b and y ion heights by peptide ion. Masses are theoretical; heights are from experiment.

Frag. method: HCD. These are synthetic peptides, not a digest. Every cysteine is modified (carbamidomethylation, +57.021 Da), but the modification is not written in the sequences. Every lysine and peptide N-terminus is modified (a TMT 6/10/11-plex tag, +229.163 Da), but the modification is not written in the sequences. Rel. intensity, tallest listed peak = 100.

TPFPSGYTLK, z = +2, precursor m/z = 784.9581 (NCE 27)
<peaks>
331.218=100 "b1"
376.276=16 "y1"
489.360=6 "y2"
497.792=18 "y7 2+"
571.326=2 "y8 2+"
575.339=21 "b3"
590.407=7 "y3"
619.853=18 "y9 2+"
753.471=4 "y4"
759.424=2 "b5"
810.492=5 "y5"
816.445=2 "b6"
897.524=2 "y6"
979.509=2 "b7"
994.577=20 "y7"
1080.556=2 "b8"
1141.646=2 "y8"
1193.640=3 "b9"
1238.698=35 "y9"
</peaks>

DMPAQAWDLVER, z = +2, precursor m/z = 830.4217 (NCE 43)
<peaks>
175.119=50 "y1"
304.162=6 "y2"
345.197=100 "b1"
403.230=6 "y3"
476.238=35 "b2"
516.314=58 "y4"
573.290=9 "b3"
631.341=5 "y5"
644.328=19 "b4"
772.386=21 "b5"
817.420=4 "y6"
843.423=14 "b6"
888.457=4 "y7"
1016.516=2 "y8"
1087.553=4 "y9"
1144.529=11 "b8"
1184.606=16 "y10"
1257.614=2 "b9"
1315.646=13 "y11"
</peaks>

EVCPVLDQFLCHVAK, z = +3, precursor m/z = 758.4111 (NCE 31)
<peaks>
342.224=35 "y4 2+"
359.213=7 "b1"
376.276=26 "y1"
422.239=30 "y5 2+"
447.313=100 "y2"
458.281=9 "b2"
478.781=14 "y6 2+"
546.381=60 "y3"
552.315=17 "y7 2+"
616.345=25 "y8 2+"
618.312=36 "b3"
673.858=5 "y9 2+"
683.440=48 "y4"
730.400=8 "y10 2+"
814.433=43 "b5"
828.461=17 "y12 2+"
843.471=50 "y5"
864.426=45 "b12 2+"
908.476=10 "y13 2+"
913.960=48 "b13 2+"
927.517=20 "b6"
949.479=16 "b14 2+"
956.555=22 "y6"
958.010=6 "y14 2+"
1042.544=47 "b7"
1103.623=10 "y7"
1170.603=22 "b8"
1317.671=19 "b9"
1346.709=3 "y9"
1430.755=16 "b10"
1590.786=14 "b11"
</peaks>

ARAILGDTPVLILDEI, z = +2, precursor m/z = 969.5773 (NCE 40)
<peaks>
132.102=1 "y1"
261.145=1 "y2"
301.207=2 "b1"
457.308=3 "b2"
514.309=26 "b8 2+"
528.346=1 "b3"
562.835=39 "b9 2+"
612.369=100 "b10 2+"
641.430=2 "b4"
668.911=35 "b11 2+"
725.453=3 "b12 2+"
754.514=2 "b5"
811.535=2 "b6"
839.509=2 "b14 2+"
926.562=36 "b7"
1027.610=12 "b8"
1223.731=11 "b10"
1336.815=6 "b11"
</peaks>

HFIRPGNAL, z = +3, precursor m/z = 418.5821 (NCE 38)
<peaks>
132.102=40 "y1"
184.118=8 "b1 2+"
203.139=6 "y2"
257.652=2 "b2 2+"
367.229=50 "b1"
392.245=23 "b4 2+"
440.771=2 "b5 2+"
469.282=32 "b6 2+"
514.298=23 "b2"
526.304=100 "b7 2+"
561.822=5 "b8 2+"
627.382=15 "b3"
740.441=3 "y7"
1051.600=2 "b7"
</peaks>

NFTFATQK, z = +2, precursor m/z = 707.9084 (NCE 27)
<peaks>
344.213=100 "b1"
376.276=73 "y1"
491.282=69 "b2"
504.334=44 "y2"
592.329=66 "b3"
605.382=62 "y3"
676.419=65 "y4"
739.398=53 "b4"
810.435=49 "b5"
823.488=50 "y5"
924.535=58 "y6"
1039.541=23 "b7"
1071.604=36 "y7"
</peaks>

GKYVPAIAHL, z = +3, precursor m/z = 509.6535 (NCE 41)
<peaks>
269.161=21 "y2"
322.728=2 "b2 2+"
340.198=3 "y3"
404.260=16 "b3 2+"
453.794=64 "b4 2+"
502.321=9 "b5 2+"
537.839=100 "b6 2+"
594.381=24 "b7 2+"
621.372=1 "y6"
629.900=8 "b8 2+"
644.450=1 "b2"
807.513=4 "b3"
906.581=5 "b4"
1074.671=3 "b6"
</peaks>